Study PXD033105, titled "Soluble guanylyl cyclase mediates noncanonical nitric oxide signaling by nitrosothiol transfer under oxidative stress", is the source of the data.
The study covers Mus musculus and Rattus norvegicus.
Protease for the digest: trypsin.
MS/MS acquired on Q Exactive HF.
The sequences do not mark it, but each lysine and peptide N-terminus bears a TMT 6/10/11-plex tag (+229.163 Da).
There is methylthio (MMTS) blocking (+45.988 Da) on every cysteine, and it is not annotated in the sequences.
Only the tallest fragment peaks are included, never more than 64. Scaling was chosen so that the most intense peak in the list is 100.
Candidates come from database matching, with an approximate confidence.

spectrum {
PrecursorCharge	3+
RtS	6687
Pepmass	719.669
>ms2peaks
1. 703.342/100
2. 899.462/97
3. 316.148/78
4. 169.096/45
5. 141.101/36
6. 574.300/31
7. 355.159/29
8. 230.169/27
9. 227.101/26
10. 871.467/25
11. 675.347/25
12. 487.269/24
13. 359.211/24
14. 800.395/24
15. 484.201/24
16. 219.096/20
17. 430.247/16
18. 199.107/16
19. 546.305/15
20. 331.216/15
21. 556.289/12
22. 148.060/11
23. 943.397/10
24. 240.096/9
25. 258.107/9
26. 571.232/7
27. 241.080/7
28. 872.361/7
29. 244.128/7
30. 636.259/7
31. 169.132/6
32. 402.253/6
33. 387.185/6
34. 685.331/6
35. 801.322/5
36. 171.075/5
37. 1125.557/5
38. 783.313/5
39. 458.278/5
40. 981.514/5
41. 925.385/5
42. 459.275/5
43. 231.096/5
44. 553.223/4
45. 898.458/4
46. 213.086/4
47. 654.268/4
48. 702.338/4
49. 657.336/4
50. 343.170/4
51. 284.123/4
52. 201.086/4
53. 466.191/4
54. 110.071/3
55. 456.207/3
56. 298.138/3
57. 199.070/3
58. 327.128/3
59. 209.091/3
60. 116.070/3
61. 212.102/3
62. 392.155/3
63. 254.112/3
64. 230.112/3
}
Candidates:
- EAGSEPVPEQESTEAAPAE: 99%
Formula: C87[13C]4H142N21[15N]O38 | Calculated monoisotopic mass: 2155.9960 Da | Explained intensity: 86% | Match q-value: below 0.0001 | Observed mass: 2155.985 Da | Stretches of unproven order: P8-E9, Q10-A15
Fragment matches: internal AP-CO = 141.101; y1 = 148.060; internal AP = 169.096; internal EP-CO = 199.107; y2-H2O = 201.086; internal EP-H2O = 209.091; internal TE-H2O = 213.086; y2 = 219.096; internal EP = 227.101; internal EQ-CO = 230.112; intact tag = 230.169; internal TE = 231.096; internal EQ-H2O = 240.096; internal EQ = 258.107; y3-H2O = 298.138; y3 = 316.148; a1 = 331.216; internal PEQ = 355.159; b1 = 359.211; y4 = 387.185; a2 = 402.253; b2 = 430.247; a3 = 459.275; internal PEQE = 484.201; b3 = 487.269; a4 = 546.305; b4-H2O = 556.289; internal PEQES = 571.232; b4 = 574.300; a5 = 675.347; b5-H2O = 685.331; b5 = 703.342; b6 = 800.395; a7 = 871.467; b7 = 899.462; b9 = 1125.557